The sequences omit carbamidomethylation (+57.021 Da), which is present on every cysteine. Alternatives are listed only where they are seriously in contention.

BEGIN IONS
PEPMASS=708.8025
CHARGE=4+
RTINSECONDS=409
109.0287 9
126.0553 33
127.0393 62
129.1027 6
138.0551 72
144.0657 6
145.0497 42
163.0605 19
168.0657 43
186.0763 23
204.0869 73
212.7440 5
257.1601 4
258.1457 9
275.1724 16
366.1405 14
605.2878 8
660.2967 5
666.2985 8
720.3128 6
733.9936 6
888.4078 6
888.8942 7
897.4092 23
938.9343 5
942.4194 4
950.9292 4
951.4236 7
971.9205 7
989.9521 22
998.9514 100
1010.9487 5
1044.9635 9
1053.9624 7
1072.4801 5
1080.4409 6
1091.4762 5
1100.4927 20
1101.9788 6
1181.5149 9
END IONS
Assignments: y2 +QK 275.1724, y5 +QSD 605.2878, y6 +D 720.3128, y10 1080.4409, b2 +EK 258.1457, y1-H2O 129.1027, y2-H2O 257.1601, HexNAc fragment oxonium 138.0551, HexNAc fragment oxonium 144.0657, HexNAc-2H2O oxonium 168.0657, HexNAc-H2O oxonium 186.0763, HexNAc oxonium 204.0869, HexHexNAc oxonium 366.1405, Y1^3 666.2985, Y2^3 733.9936, Y0^2 897.4092, Y1^2 998.9514, Y2^2 1100.4927, Y3^2 1181.5149
Likeliest peptide: EKDVN[Glycan:HexNAc2Hex3Fuc1]KSASDDQSDQK 90%
Elemental formula: C110H182N24O62 | Calculated mass: 2831.1826 Da | Error: -0.6 ppm | Intensity explained: 62% | Cleavages seen: 5 of 15 | Protein: Prolyl 4-hydroxylase subunit alpha-1 (P4HA1, P13674) | Precursor neutral mass: 2831.181 Da | Order taken from the database: E1-K2, D3-K6, S7-D10, Q12-D14, Q15-K16

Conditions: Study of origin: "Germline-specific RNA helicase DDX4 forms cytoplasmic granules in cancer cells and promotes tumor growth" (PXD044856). Organism: Homo sapiens. The sample: treatment: anti-DDX4 immunoprecipitation; extract: immunoprecipitate. Digestion: trypsin. Instrument: LTQ Orbitrap Elite, HCD.